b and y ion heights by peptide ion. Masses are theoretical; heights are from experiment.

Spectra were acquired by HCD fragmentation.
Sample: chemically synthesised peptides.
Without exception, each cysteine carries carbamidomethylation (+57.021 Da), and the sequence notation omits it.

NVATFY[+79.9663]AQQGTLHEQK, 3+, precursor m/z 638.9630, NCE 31
147.113 559 y1
214.119 999 b2
275.171 110 y2
285.156 250 b3
386.203 240 b4
404.214 110 y3
541.273 519 y4
654.357 230 y5
691.809 350 y11²⁺
755.405 90 y6
765.343 490 y12²⁺
812.426 829 y7
815.867 529 y13²⁺
820.859 90 b14²⁺
851.385 909 y14²⁺
940.485 280 y8
1068.543 90 y9
1139.580 430 y10

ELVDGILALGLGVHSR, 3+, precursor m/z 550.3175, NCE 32
175.119 40 y1
200.109 10 y3²⁺
243.134 380 b2
262.151 100 y2
278.154 50 y5²⁺
334.696 50 y6²⁺
342.202 20 b3
363.206 150 y7²⁺
399.210 290 y3
419.748 280 y8²⁺
455.267 250 y9²⁺
498.278 100 y4
511.809 380 y10²⁺
555.300 559 y5
568.351 30 y11²⁺
596.862 120 y12²⁺
627.335 20 b6
654.375 180 y13²⁺
668.384 190 y6
703.909 70 y14²⁺
725.405 999 y7
740.419 20 b7
811.456 10 b8
838.489 470 y8
909.526 420 y9
1022.611 220 y10

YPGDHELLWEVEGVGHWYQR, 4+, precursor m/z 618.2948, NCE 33
175.119 260 y1
303.178 150 y2
350.140 170 b6²⁺
395.193 180 y5²⁺
406.682 200 b7²⁺
423.704 380 y6²⁺
466.241 509 y3
473.238 170 y7²⁺
501.749 719 y8²⁺
556.264 160 b9²⁺
566.270 819 y9²⁺
570.231 50 b5
615.804 649 y10²⁺
620.785 60 b10²⁺
652.320 759 y4
680.326 669 y11²⁺
699.273 310 b6
737.352 170 y18³⁺
769.703 290 y19³⁺
773.365 470 y12²⁺
789.379 310 y5
812.357 480 b7
829.907 70 y13²⁺
841.396 150 b15²⁺
846.401 999 y6
925.441 619 b8
945.469 160 y7
1002.490 649 y8
1111.521 180 b9
1131.533 330 y9
1230.601 170 y10
1240.563 70 b10

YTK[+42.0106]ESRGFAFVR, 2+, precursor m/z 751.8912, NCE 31
175.119 999 y1
265.118 110 b2
274.187 50 y2
421.256 50 y3
435.224 60 b3
470.262 789 y8²⁺
541.767 160 b9²⁺
564.266 40 b4
615.301 130 b10²⁺
619.836 150 y10²⁺
670.359 50 y11²⁺
696.383 450 y6
807.400 120 b6
1011.489 50 b8
1082.526 270 b9
1229.595 430 b10
1328.663 519 b11

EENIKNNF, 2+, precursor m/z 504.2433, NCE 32
166.086 976 y1
259.092 395 b2
280.129 70 y2
373.135 209 b3
394.172 70 y3
522.267 999 y4
635.351 186 y5
728.357 105 b6
749.394 279 y6
842.400 105 b7

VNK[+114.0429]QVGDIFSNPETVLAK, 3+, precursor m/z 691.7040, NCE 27
147.113 60 y1
214.119 60 b2
218.150 70 y2
331.234 90 y3
379.226 330 y7²⁺
428.220 100 b7²⁺
430.302 40 y4
436.248 60 y8²⁺
456.257 80 b3
484.762 70 b8²⁺
531.350 70 y5
553.298 50 y10²⁺
558.296 30 b9²⁺
584.315 110 b4
601.812 30 b10²⁺
660.393 50 y6
667.354 20 y12²⁺
683.383 130 b5
740.405 30 b6
757.445 999 y7
809.428 20 y15²⁺
822.405 10 b14²⁺
855.432 330 b7
871.488 270 y8
930.497 40 y16²⁺
958.520 490 y9
968.516 270 b8
987.518 30 y17²⁺
1105.589 270 y10
1115.584 60 b9
1202.616 20 b10
1218.673 20 y11
1316.659 30 b11

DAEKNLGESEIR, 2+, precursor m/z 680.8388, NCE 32
175.119 210 y1
187.071 320 b2
288.203 450 y2
316.114 160 b3
417.246 30 y3
444.209 80 b4
504.278 250 y4
523.285 470 y9²⁺
558.252 210 b5
587.807 150 y10²⁺
623.325 160 y11²⁺
633.320 110 y5
671.336 130 b6
690.342 999 y6
803.426 589 y7
857.400 10 b8
917.469 969 y8
1045.564 160 y9
1073.475 20 b10
1174.606 30 y10

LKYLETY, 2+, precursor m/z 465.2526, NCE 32
182.081 999 y1
242.186 160 b2
283.129 400 y2
324.192 10 b5²⁺
374.716 20 b6²⁺
405.250 180 b3
412.171 20 y3
518.334 60 b4
647.376 100 b5
748.424 90 b6
816.414 160 y6

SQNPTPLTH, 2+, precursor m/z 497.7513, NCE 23
156.077 40 y1
216.098 999 b2
257.124 20 y2
330.141 310 b3
333.184 30 y6²⁺
390.206 180 y7²⁺
454.235 20 y8²⁺
467.261 180 y4
528.241 20 b5
568.309 50 y5
665.362 709 y6
779.405 619 y7

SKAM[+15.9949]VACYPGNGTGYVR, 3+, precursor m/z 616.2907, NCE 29
175.119 70 y1
216.134 50 b2
274.187 40 y2
302.660 50 b6²⁺
382.675 120 b7²⁺
383.696 20 y7²⁺
434.207 30 b4
437.251 20 y3
460.733 999 y9²⁺
464.207 30 b8²⁺
494.272 200 y4
533.275 100 b5
542.265 60 y10²⁺
595.320 180 y5
604.312 210 b6
626.776 30 b12²⁺
652.341 390 y6
764.343 519 b7
766.384 280 y7
823.406 410 y8
920.458 949 y9
927.406 420 b8
1081.480 40 b10
1083.522 40 y10

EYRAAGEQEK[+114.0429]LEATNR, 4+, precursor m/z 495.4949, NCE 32
175.119 160 y1
195.608 30 y3²⁺
289.162 230 y2
390.210 559 y3
426.202 50 b10³⁺
449.214 30 b3
461.247 999 y4
473.259 80 y7²⁺
520.251 80 b4
590.289 879 y5
591.289 320 b5
638.799 40 b10²⁺
648.310 180 b6
695.341 30 b11²⁺
703.373 410 y6
777.353 190 b7
905.411 60 b8
945.511 50 y7
1034.454 160 b9

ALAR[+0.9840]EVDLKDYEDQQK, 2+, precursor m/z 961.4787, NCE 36
147.113 150 y1
185.128 999 b2
256.166 400 b3
275.171 150 y2
403.230 150 y3
413.251 70 b4
499.287 320 b9²⁺
518.257 310 y4
527.246 10 y8²⁺
542.293 50 b5
583.788 40 y9²⁺
641.302 30 y10²⁺
647.299 180 y5
690.836 40 y11²⁺
755.357 100 y12²⁺
756.389 20 b7
810.363 390 y6
925.390 500 y7
1053.485 350 y8
1166.569 310 y9
1281.596 360 y10
1380.664 220 y11
1509.707 200 y12

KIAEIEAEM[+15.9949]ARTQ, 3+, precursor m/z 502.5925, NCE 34
147.076 150 y1
242.186 60 b2
248.124 170 y2
311.652 110 y5²⁺
313.223 70 b3
342.700 40 b6²⁺
376.174 30 y6²⁺
378.219 20 b7²⁺
404.225 290 y3
411.692 30 y7²⁺
442.266 380 b4
475.262 999 y4
555.350 549 b5
622.298 799 y5
629.827 30 b11²⁺
684.393 410 b6
751.340 290 y6
755.430 250 b7
822.377 220 y7
884.472 110 b8
951.420 30 y8